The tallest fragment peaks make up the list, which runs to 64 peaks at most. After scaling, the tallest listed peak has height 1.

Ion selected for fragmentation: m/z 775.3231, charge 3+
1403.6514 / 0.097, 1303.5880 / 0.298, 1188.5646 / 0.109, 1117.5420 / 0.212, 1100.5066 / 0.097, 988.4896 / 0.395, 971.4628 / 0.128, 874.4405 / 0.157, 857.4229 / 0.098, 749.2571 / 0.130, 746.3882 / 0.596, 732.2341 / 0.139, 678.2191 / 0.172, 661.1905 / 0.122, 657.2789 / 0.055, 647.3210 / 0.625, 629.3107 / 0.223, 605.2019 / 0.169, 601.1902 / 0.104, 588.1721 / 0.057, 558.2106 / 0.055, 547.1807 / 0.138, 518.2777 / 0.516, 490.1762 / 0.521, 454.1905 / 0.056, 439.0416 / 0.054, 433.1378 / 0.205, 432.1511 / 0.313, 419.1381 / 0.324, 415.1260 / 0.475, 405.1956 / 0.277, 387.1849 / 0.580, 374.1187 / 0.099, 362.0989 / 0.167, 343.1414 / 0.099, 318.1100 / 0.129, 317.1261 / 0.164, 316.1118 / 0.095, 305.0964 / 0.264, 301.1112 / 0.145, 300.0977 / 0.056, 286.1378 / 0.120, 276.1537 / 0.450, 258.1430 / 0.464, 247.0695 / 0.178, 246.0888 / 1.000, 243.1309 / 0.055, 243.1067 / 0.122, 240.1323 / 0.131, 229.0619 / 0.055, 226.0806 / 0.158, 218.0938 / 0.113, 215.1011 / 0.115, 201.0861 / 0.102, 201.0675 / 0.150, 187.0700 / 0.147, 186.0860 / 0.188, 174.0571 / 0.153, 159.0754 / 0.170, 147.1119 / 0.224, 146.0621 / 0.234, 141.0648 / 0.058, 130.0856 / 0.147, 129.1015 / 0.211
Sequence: (+42.01)-MMNADMDAVDAENQVELEEK
Estimated probability: 0.99
PTMs: acetylation on the N-terminus
Precursor mass error: -7.7 ppm
Share of listed intensity explained: 79%
Protein's organism: Homo sapiens
Matched peaks: {"129.10": "y1-18", "130.09": "y1-17", "146.06": "a1", "147.11": "y1", "159.08": "internal AD-28", "174.06": "b1", "186.09": "internal NA", "187.07": "internal AD", "201.09": "internal AE", "215.10": "internal VD", "218.09": "internal MN-28", "243.11": "internal NQ", "243.13": "internal EL", "246.09": "internal MN", "258.14": "y2-18", "276.15": "y2", "286.14": "internal DAV", "301.11": "internal NAD", "305.10": "b2", "316.11": "internal DAE", "317.13": "internal MNA", "318.11": "internal ADM", "362.10": "internal DMD", "387.18": "y3-18", "405.20": "y3", "419.14": "b3", "432.15": "internal MNAD", "433.14": "internal ADMD", "490.18": "b4", "518.28": "y4", "588.17": "b5-17", "605.20": "b5", "629.31": "y5-18", "647.32": "y5", "746.39": "y6", "857.42": "y7-17", "874.44": "y7", "971.46": "y8-17", "988.49": "y8", "1100.51": "y9-17", "1188.56": "y10", "1303.59": "y11"}

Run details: Sample species: Homo sapiens. The digesting enzyme was trypsin. The experiment used HCD for fragmentation.